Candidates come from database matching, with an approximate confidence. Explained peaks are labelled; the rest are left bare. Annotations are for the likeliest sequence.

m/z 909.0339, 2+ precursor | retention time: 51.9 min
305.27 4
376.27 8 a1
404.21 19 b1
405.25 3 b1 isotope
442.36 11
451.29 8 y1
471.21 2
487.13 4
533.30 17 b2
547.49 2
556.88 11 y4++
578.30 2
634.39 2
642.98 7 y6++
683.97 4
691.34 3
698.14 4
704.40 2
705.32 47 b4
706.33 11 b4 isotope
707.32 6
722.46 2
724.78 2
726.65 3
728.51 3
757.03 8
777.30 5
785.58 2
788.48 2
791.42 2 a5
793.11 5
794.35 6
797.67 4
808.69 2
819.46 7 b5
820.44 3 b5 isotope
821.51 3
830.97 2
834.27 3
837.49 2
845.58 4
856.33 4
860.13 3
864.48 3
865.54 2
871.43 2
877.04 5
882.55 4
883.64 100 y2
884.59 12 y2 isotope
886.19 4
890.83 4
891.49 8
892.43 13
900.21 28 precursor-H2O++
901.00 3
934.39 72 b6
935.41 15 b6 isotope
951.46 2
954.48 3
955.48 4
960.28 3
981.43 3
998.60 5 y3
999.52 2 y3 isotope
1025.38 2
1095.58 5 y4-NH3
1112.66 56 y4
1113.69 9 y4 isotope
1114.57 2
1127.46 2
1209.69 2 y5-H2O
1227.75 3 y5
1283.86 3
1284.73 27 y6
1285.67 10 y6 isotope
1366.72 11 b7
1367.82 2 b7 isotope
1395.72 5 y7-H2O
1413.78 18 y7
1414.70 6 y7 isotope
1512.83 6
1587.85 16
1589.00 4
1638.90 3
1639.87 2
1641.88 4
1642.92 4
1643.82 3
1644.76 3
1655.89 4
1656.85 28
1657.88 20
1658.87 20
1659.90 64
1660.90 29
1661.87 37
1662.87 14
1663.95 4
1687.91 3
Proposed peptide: [TMTpro]-VEGDNDK[TMTpro]K[TMTpro]
Assignment confidence: confident
PTMs: a TMTpro tag on the N-terminus, a TMTpro tag on K7 and a TMTpro tag on K8
Theoretical neutral mass: 1816.0512 Da
Backbone bonds with an ion: 7 of 7
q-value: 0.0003
Neutral mass: 1816.053 Da

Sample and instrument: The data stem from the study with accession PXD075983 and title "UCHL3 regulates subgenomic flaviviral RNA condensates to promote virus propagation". Organism(s): Homo sapiens. Experimental condition: strain: HEK293; material: streptavidin pulldown of cell lysate; extract: biotinylated proteins (BASU proximity labelling, streptavidin enrichment); mixed conditions: ZIKV sfRNA-BoxB or control RNA motif, Zika virus or mock infection. Digestion: trypsin. Instrument: Q Exactive HF; fragmentation: CID. Fragment m/z values are accurate only to about 0.5.